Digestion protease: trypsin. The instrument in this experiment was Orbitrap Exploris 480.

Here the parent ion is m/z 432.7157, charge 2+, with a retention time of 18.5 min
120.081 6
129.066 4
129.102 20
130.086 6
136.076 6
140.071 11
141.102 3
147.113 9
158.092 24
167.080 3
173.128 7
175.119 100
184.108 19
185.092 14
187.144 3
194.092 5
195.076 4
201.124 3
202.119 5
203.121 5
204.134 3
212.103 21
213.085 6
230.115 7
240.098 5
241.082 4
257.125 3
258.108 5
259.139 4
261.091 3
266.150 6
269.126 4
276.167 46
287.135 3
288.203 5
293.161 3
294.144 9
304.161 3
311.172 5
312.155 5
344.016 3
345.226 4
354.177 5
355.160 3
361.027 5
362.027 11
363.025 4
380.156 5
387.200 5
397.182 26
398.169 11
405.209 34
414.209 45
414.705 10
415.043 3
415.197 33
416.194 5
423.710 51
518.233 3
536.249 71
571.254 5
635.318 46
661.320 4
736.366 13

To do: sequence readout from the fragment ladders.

The neutral mass is 863.417 Da for the 2+ precursor at m/z 432.7157.

y ions, from the C-terminus, starting at water plus a proton (19.018):
y1 175.119: +156.101 = R
y2 276.167: +101.048 = T
y3 405.209: +129.042 = E
y4 536.249: +131.040 = M
y5 635.318: +99.069 = V
y6 736.366: +101.048 = T
From the last y ion to the intact peptide (MH+): 128.06 = Q

The matched peptide is QTVMETR, calculated mass 863.417 Da.

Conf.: 99%
Labelled peaks: y1-17 = 158.092 | int. TV-28 = 173.128 | y1 = 175.119 | int. TV = 201.124 | a2 = 202.119 | b2-18 = 212.103 | b2-17 = 213.085 | b2 = 230.115 | y2-17 = 259.139 | int. ME = 261.091 | y2 = 276.167 | b3-18 = 311.172 | b3-17 = 312.155 | y3-18 = 387.200 | y3 = 405.209 | parent-18^2+ = 423.710 | y4 = 536.249 | b5-18 = 571.254 | y5 = 635.318 | y6 = 736.366